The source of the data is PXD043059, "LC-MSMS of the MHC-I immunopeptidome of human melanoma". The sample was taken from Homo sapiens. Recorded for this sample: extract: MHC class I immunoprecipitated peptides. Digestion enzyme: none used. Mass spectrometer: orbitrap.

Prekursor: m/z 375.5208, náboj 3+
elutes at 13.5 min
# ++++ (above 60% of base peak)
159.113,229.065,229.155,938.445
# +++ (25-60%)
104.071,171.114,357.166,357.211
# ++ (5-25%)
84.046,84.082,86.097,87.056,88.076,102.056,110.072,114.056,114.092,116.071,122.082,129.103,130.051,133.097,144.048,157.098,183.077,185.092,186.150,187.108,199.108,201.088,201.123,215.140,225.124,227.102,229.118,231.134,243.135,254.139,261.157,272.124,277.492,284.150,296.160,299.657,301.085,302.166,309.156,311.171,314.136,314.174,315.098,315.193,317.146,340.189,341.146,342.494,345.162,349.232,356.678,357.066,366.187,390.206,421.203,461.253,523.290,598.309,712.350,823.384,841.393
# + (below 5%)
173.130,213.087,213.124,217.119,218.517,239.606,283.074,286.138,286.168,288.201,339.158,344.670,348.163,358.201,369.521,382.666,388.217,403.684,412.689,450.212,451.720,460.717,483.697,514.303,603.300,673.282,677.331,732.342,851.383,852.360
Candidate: SVPENHAQSR [firm, 98%]
Modifications: none
Molecular formula: C45H73N17O17
Monoisotopic mass: 1123.5370 Da
Precursor mass error: +3.1 ppm
Backbone bonds with an ion: 4 of 9
Protein match: Serine/arginine repetitive matrix protein 2 (SRRM2, Q9UQ35)
Position in protein: 2171-2180
Species: Homo sapiens
Measured neutral mass: 1123.541 Da
Residues whose order the peaks leave open: S1-V2, H6-R10
Peaks accounted for: 598.309 is y5 | 299.657 is y5++ | 712.350 is y6 | 356.678 is y6++ | 841.393 is y7 | 421.203 is y7++ | 938.445 is y8 | 187.108 is b2 | 348.163 is y6-NH3++ | 823.384 is y7-H2O | 412.689 is y7-NH3++ | 460.717 is y8-H2O++ | 159.113 is a2 | 369.521 is p-H2O+++ | 341.146 is int(PEN) | 84.046 is immonium E-H2O | 87.056 is immonium N | 102.056 is immonium E | 110.072 is immonium H